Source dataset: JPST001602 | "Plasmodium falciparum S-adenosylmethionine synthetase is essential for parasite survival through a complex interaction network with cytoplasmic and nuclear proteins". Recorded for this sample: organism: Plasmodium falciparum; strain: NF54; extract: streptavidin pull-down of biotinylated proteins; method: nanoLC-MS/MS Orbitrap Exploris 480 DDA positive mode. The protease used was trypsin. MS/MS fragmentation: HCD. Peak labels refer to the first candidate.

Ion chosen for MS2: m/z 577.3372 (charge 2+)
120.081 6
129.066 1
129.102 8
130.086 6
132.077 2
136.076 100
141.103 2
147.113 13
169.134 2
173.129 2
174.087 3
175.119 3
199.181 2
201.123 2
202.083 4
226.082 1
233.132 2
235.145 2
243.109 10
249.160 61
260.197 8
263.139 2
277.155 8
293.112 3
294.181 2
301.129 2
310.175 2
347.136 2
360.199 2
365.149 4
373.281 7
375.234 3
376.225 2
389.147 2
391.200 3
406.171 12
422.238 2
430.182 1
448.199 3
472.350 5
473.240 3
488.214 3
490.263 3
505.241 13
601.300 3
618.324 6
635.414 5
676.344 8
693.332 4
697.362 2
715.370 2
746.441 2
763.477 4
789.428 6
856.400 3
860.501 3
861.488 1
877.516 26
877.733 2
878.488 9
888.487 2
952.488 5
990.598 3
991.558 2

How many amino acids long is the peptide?
9 residues long.

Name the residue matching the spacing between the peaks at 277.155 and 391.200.
The spacing comes out at 114.045. That corresponds to asparagine (N), residue mass 114.043.

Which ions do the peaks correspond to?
[(129.102, "y1-H2O"), (130.086, "y1-NH3"), (136.076, "Imm-Y"), (147.113, "y1"), (235.145, "internal YV-CO"), (243.109, "internal NQ"), (249.160, "a2"), (260.197, "y2"), (263.139, "internal YV"), (277.155, "b2"), (373.281, "y3"), (376.225, "internal YVI"), (391.200, "b3"), (406.171, "internal NQY"), (472.350, "y4"), (505.241, "internal NQYV"), (635.414, "y5"), (746.441, "y6-NH3"), (763.477, "y6"), (877.516, "y7"), (990.598, "y8")]

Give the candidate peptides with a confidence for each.
YINQYVIIK
Estimated probability: 99%

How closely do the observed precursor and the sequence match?
Error in ppm: +4.8 (calculated m/z 577.3344).

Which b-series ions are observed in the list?
b2 and b3.